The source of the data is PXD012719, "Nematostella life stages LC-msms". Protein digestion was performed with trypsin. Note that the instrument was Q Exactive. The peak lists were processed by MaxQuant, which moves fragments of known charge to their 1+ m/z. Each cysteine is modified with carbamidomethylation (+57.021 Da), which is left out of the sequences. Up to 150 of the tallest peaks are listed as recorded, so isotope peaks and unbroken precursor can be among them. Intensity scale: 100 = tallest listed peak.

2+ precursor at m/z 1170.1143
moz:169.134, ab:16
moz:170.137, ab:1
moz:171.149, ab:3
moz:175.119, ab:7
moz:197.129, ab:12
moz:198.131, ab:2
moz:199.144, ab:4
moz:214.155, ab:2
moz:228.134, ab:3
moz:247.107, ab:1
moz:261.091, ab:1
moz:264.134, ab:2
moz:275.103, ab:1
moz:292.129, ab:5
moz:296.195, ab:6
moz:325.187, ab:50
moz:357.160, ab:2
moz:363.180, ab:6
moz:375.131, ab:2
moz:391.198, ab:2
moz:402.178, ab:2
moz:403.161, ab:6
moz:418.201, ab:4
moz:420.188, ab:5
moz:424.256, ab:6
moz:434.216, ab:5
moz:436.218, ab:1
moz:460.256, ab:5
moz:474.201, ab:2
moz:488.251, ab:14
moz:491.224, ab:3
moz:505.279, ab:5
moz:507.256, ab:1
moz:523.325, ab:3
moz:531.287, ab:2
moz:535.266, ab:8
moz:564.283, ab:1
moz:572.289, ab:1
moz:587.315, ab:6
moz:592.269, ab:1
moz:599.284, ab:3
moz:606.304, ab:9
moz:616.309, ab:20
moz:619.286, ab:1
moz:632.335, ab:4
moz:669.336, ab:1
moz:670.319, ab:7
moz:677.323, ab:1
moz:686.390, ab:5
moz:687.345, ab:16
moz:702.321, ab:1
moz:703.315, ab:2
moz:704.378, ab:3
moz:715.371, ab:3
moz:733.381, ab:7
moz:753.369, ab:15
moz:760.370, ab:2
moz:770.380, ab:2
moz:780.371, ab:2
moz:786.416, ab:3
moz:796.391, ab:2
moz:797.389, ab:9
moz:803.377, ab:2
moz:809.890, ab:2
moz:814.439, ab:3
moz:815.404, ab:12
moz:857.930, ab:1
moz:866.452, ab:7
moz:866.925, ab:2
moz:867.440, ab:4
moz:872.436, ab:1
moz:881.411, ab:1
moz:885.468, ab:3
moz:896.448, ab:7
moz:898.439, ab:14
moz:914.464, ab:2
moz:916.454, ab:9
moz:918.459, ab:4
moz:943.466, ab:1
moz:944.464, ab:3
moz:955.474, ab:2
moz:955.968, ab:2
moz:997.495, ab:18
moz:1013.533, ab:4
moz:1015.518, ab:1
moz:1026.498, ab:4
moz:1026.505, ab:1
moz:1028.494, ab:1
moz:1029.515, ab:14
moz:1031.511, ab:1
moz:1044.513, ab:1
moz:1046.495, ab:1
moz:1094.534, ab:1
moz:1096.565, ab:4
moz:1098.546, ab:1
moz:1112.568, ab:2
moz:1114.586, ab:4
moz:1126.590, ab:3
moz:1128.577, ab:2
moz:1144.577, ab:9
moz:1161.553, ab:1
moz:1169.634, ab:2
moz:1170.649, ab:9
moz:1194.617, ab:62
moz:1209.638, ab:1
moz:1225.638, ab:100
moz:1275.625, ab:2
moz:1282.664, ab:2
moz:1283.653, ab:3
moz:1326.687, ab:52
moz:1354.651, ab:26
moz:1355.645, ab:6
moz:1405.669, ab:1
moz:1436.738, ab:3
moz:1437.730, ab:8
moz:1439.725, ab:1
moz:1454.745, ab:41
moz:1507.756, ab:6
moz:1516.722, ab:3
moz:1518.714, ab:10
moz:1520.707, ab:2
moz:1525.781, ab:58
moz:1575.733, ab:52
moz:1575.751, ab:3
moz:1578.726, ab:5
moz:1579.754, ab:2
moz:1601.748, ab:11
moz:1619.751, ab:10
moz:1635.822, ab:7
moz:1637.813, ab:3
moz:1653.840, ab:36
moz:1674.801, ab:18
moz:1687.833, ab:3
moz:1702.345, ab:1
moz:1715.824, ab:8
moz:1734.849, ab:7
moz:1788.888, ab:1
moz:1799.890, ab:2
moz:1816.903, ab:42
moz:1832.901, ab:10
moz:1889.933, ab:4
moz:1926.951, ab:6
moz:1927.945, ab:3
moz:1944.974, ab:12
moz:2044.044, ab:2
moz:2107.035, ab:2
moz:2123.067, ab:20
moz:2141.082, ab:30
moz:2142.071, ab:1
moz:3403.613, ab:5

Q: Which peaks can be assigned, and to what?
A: {"175.119": "y1 +R", "363.180": "y3 +GM", "434.216": "y4 +A", "535.266": "y5 +T", "606.304": "y6 +A", "753.369": "y7 +F", "866.452": "y8 +L", "1029.515": "y9 +Y", "1128.577": "y10 +V", "1225.638": "y11 +P", "1326.687": "y12 +T", "1454.745": "y13 +Q", "1525.781": "y14 +A", "1653.840": "y15 +Q", "1816.903": "y16 +Y", "1944.974": "y17 +Q", "2044.044": "y18 +V", "2141.082": "y19 +P", "199.144": "b2 +VV", "296.195": "b3 +P", "523.325": "b5 +VQ", "686.390": "b6 +Y", "814.439": "b7 +Q", "1013.533": "b9 +AQ", "1114.586": "b10 +T", "1436.738": "y13-H2O", "1437.730": "y13-NH3", "1507.756": "y14-H2O", "1635.822": "y15-H2O", "1799.890": "y16-NH3", "1926.951": "y17-H2O", "2123.067": "y19-H2O", "1096.565": "b10-H2O", "1194.617": "b11-NH3", "171.149": "a2", "169.134": "internal VP-CO", "197.129": "internal VP", "228.134": "internal VQ", "264.134": "internal QY-CO", "292.129": "internal QY", "325.187": "internal PVQ", "391.198": "internal VQY", "420.188": "internal QYQ", "424.256": "internal VPVQ", "488.251": "internal PVQY", "491.224": "internal QYQA", "616.309": "internal PVQYQ", "687.345": "internal PVQYQA", "170.137": "internal VP-CO 13C", "198.131": "internal VP 13C", "1927.945": "y17-H2O 13C", "2142.071": "y19 13C"}

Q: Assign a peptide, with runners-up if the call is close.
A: VVPVQYQAQTPVYLFATAGMR
Confidence in the match: high